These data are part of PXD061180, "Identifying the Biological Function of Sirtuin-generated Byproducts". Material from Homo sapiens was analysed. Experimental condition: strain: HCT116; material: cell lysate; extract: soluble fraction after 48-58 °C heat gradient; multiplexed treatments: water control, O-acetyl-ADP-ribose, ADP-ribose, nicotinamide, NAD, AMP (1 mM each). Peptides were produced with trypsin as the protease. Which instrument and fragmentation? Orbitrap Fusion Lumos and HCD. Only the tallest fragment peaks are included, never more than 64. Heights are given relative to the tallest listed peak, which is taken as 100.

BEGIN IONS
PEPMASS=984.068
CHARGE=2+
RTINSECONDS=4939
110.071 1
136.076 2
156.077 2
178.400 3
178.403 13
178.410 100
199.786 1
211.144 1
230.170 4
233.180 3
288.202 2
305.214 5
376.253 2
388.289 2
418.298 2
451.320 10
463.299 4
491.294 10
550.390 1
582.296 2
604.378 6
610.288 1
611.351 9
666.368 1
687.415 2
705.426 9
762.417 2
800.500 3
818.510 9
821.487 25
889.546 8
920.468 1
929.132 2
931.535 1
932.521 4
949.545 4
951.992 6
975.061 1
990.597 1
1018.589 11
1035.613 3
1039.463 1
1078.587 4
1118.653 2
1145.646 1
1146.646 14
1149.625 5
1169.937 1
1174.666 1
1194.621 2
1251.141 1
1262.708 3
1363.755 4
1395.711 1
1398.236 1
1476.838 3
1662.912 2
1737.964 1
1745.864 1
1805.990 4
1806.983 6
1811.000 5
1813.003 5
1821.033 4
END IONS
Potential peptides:
#1 (+304.21)-WLTLAEQPIC(+57.02)K(+304.21) | 99%
Modified residues: a TMTpro tag on the N-terminus, carbamidomethylation on C10 and a TMTpro tag on K11
Elemental formula: C78[13C]14H149N17[15N]4O23S
Calculated monoisotopic mass: 1966.1207 Da
Explained intensity: 45%
Observed mass: 1966.121 Da
Termini: one end was not made by the enzyme
Ion assignments: 451.32: y1 +K(+304.21) | 611.35: y2 +C(+57.02) | 821.49: y4 +PI | 949.55: y5 +Q | 1078.59: y6 +E | 1149.63: y7 +A | 1262.71: y8 +L | 1363.76: y9 +T | 1476.84: y10 +L | 491.29: b1 +(+304.21)-W | 604.38: b2 +L | 705.43: b3 +T | 818.51: b4 +L | 889.55: b5 +A | 1018.59: b6 +E | 1146.65: b7 +Q | 932.52: y5-NH3 | 687.42: b3-H2O | 800.50: b4-H2O | 463.30: a1 | 990.60: a6 | 1118.65: a7 | 975.06: p-H2O²⁺ | 211.14: internal PI | 305.21: cleaved tag